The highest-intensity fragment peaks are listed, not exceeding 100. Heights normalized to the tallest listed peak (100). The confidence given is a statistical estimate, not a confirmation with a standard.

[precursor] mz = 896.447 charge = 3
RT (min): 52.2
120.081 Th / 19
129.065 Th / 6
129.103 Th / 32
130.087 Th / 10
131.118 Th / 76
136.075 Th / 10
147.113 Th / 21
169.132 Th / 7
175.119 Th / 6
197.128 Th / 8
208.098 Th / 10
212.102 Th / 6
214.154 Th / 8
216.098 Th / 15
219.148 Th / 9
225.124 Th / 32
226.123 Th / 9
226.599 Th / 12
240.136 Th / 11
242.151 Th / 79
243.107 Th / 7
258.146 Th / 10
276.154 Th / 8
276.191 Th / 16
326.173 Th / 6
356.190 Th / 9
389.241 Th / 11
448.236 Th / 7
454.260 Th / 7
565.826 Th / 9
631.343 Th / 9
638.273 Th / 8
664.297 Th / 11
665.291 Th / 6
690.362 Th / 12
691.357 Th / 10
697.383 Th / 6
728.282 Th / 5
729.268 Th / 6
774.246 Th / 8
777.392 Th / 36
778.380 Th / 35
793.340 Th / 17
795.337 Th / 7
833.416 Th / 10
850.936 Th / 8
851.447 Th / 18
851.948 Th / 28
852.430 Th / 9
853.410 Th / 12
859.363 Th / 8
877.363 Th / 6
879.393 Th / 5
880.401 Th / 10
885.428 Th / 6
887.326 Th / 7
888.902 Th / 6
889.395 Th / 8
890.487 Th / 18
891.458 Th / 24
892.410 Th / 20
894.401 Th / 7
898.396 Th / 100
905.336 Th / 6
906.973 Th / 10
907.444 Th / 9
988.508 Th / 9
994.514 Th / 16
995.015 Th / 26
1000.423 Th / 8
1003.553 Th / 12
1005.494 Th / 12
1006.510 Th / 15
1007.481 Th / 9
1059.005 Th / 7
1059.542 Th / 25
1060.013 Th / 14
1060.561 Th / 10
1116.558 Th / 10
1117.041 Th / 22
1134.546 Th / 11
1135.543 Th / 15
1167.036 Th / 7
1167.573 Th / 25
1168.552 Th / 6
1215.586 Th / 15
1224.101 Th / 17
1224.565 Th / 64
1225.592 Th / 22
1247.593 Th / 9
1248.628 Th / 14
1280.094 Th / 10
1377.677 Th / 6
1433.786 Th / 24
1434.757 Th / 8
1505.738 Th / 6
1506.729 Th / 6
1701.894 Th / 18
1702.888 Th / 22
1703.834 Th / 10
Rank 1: LQNTDEGTQPVEKLEIVEC(+57.02)DLEK, probability 0.99
PTMs: carbamidomethylation on C19
Formula: C113H187N29O44S
Matched intensity: 25%
Residues whose order the peaks leave open: L1-Q2, T4-T8, P10-L14, C19-D20
Peak labels: 147.11: y1+, 276.15: y2+, 389.24: y3+, 664.30: y5+, 793.34: y6+, 892.41: y7+, 1005.49: y8+, 1134.55: y9+, 850.94: y14++, 242.15: b2+, 356.19: b3+, 859.36: b8+, 777.39: b14++, 129.10: y1-H2O+, 130.09: y1-NH3+, 258.15: y2-H2O+, 225.12: b2-NH3+, 833.42: b15-NH3++, 214.15: a2+, 326.17: int. PVE, 1135.54: y9+ M+1

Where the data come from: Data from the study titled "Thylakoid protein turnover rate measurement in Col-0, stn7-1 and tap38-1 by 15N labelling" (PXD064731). Organism of origin: Arabidopsis thaliana. The protease here was trypsin. Acquisition: HCD on Orbitrap Exploris 240.